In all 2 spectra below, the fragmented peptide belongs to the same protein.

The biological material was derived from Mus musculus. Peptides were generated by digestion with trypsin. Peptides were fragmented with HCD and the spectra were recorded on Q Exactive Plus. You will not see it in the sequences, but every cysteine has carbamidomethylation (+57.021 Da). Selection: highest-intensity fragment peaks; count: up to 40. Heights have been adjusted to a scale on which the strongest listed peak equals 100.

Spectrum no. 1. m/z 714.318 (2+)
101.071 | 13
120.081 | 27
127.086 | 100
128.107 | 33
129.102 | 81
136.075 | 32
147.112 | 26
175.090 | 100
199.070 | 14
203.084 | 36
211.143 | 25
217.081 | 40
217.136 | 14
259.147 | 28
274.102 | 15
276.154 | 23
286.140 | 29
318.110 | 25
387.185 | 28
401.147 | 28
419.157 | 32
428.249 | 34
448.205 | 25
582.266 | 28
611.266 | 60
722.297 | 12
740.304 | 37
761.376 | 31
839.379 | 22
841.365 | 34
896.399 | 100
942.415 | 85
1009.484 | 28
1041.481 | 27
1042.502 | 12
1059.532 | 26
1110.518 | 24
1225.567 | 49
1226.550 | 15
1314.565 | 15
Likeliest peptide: AMDTLGVEYGDKE
ID confidence: almost certain
Alternative assignments: none
Peak assignments: imm(Y) 136.075; a(2) 175.090; internal DT-H2O 199.070; b(2) 203.084; internal DT 217.081; y(2) 276.154; internal GVE 286.140; b(3) 318.110; internal DTLG 387.185; b(4)-H2O 401.147; b(4) 419.157; y(4) 448.205; y(5) 611.266; y(6)-H2O 722.297; y(6) 740.304; y(7) 839.379; y(8) 896.399; y(9) 1009.484; y(10) 1110.518; y(11) 1225.567

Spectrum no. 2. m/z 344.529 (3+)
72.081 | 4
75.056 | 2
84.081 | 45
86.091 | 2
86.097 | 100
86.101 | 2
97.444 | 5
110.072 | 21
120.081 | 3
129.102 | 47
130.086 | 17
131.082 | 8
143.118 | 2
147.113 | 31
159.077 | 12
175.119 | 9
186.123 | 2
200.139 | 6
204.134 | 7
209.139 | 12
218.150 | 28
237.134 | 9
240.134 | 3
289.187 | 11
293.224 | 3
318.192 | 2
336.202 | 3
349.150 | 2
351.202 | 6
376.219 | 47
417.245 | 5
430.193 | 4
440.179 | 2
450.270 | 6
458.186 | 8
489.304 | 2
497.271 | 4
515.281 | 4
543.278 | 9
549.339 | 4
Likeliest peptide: LKEDGISAAK
ID confidence: almost certain
Alternative assignments: none
Peak assignments: imm(K-NH3) 84.081; imm(L/I) 86.097; y(1)-H2O 129.102; y(1)-NH3 130.086; internal SA-CO 131.082; y(1) 147.113; internal SA 159.077; y(2)-H2O 200.139; y(2) 218.150; y(3) 289.187; y(4) 376.219; internal KEDG 430.193; y(5) 489.304; a(5) 515.281; b(5) 543.278

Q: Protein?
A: Guanine nucleotide-binding protein G(o) subunit alpha (Gnao1, P18872).

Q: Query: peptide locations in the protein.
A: LKEDGISAAK (23-32), AMDTLGVEYGDKE (87-99).

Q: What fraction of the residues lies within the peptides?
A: That is 23 of 354 residues, so 6%.